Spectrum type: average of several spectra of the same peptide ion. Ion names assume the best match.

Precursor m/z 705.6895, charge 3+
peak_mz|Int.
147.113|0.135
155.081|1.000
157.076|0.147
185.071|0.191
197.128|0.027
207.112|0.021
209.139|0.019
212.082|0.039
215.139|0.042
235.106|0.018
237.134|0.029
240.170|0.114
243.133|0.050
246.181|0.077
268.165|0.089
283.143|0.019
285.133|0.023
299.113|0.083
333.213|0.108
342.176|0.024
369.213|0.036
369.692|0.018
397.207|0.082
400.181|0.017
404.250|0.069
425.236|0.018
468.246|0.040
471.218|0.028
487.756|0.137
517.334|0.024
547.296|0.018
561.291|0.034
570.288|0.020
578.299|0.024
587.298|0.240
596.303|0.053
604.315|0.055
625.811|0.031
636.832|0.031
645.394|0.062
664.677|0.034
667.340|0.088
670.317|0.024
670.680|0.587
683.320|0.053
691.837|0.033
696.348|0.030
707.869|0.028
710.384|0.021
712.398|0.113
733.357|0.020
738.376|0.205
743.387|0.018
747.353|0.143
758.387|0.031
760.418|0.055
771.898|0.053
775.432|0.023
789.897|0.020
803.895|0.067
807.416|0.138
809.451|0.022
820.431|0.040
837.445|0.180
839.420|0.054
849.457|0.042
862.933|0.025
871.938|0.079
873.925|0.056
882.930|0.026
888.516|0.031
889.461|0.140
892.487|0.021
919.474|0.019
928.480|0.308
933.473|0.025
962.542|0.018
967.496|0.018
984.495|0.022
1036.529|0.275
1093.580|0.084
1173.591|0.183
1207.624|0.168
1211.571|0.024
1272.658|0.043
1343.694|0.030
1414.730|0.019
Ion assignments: y1 at 147.113, y2 at 246.181, y3 at 333.213, y4 at 404.250, y5 at 517.334, y6 at 645.394, y7 at 760.418, y8 at 889.461, y9 at 1036.529, y10 at 1173.591, y10²⁺ at 587.298, y11 at 1272.658, y11²⁺ at 636.832, y12 at 1343.694, y13 at 1414.730, y13²⁺ at 707.869, y14²⁺ at 743.387, y15²⁺ at 771.898, y16²⁺ at 807.416, y17²⁺ at 871.938, y18²⁺ at 928.480, y17-H2O²⁺ at 862.933, y18-H2O²⁺ at 919.474, b7-H2O at 683.320
Match: [Carbamidomethyl]-AMIEAGAAAVHFEDQLASVK
Conf.: 55%
Other contenders: AM[Carbamidomethyl]IEAGAAAVHFEDQLASVK (40%)
Source protein: Isocitrate lyase (aceA, P0A9G6)

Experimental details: Biological source: Escherichia coli. Ion dissociation was performed by HCD.